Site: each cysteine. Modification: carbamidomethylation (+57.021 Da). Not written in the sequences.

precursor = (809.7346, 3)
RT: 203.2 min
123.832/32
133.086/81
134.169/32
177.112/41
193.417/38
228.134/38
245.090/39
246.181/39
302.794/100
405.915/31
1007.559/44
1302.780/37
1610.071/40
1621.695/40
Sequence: LNEGEEYTVGQSISVEIFADVK
Match confidence: possible
Peak labels:
b2	228.134
y2	246.181
y9	1007.559

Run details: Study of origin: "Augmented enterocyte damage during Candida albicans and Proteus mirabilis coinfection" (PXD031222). Organisms in this study: Candida albicans and Proteus mirabilis HI4320. Sample conditions: strain: HI4320; medium: KBM cell culture medium; treatment: none (unconditioned medium); time: 5 h. Proteolysis: trypsin. Data acquired on Q Exactive HF.